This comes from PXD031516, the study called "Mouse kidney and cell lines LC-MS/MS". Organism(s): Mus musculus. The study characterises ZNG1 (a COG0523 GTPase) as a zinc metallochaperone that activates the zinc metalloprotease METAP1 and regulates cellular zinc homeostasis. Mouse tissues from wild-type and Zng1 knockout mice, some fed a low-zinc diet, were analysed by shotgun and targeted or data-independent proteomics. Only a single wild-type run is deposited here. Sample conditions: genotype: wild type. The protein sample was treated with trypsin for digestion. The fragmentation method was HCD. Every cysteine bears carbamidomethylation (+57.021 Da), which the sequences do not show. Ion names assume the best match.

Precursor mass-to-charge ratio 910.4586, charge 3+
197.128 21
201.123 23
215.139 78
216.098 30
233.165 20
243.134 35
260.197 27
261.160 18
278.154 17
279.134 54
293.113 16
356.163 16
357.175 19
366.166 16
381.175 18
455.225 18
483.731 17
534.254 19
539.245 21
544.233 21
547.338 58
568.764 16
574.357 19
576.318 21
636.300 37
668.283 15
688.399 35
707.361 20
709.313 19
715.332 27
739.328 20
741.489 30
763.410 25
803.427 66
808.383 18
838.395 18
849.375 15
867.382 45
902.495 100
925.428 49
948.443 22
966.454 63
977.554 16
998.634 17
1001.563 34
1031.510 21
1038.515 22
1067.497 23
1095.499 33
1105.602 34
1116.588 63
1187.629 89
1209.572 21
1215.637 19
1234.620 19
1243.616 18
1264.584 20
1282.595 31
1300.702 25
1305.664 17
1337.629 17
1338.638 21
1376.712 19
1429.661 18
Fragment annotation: 260.197 -> y2 +IK; 574.357 -> y5 +SQV; 688.399 -> y6 +N; 803.427 -> y7 +D; 902.495 -> y8 +V; 1001.563 -> y9 +V; 1116.588 -> y10 +D; 1187.629 -> y11 +A; 1300.702 -> y12 +I; 539.245 -> b6; 668.283 -> b7 +E; 739.328 -> b8 +A; 867.382 -> b9 +Q; 966.454 -> b10 +V; 1067.497 -> b11 +T; 1282.595 -> b13 +SQ; 1429.661 -> b14 +F; 1305.664 -> y25-H2O++; 849.375 -> b9-H2O; 948.443 -> b10-H2O; 1264.584 -> b13-H2O; 201.123 -> int(VT); 216.098 -> int(SQ); 233.165 -> int(FI-CO); 261.160 -> int(FI); 381.175 -> int(PPGE)
Assignment: TGPPGEEAQVTSQFIADVVDNSQVIK
Certainty: 99%
Mods: none | Chemical formula: C118H189N31O43 | Theoretical neutral mass: 2728.3556 Da | Precursor mass error: -0.6 ppm | Share of listed intensity explained: 48% | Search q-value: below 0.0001 | From protein: Exosome complex component RRP43 (Exosc8, Q9D753) | Organism: Mus musculus